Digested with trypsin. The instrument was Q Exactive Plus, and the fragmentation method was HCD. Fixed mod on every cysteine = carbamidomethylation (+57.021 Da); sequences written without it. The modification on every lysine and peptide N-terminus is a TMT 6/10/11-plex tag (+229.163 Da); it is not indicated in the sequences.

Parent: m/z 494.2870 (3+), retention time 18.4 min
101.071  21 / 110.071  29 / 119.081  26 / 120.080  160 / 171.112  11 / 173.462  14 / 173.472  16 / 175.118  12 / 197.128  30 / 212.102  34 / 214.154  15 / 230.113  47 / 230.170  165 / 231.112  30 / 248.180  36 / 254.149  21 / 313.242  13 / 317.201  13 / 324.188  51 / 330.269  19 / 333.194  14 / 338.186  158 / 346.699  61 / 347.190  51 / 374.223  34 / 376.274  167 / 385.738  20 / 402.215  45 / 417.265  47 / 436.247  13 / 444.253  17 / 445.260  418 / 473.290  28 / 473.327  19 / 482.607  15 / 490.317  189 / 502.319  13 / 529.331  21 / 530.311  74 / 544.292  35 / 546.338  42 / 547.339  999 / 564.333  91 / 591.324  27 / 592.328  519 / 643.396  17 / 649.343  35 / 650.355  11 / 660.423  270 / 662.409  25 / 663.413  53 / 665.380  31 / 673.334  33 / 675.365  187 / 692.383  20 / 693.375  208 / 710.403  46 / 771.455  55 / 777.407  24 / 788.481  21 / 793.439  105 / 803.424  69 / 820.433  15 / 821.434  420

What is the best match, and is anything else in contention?
* SGAFTQIGNK [99%]

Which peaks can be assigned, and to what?
376.274 [y1] | 490.317 [y2] | 547.339 [y3] | 660.423 [y4] | 788.481 [y5] | 317.201 [b1] | 374.223 [b2] | 445.260 [b3] | 592.328 [b4] | 693.375 [b5] | 821.434 [b6] | 473.290 [y2-NH3] | 529.331 [y3-H2O] | 530.311 [y3-NH3] | 643.396 [y4-NH3] | 771.455 [y5-NH3] | 675.365 [b5-H2O] | 803.424 [b6-H2O] | 417.265 [a3] | 564.333 [a4] | 665.380 [a5] | 793.439 [a6] | 171.112 [IG internal] | 212.102 [TQ-H2O internal] | 230.113 [TQ internal] | 101.071 [imm. Q] | 120.080 [imm. F] | 230.170 [cleaved tag]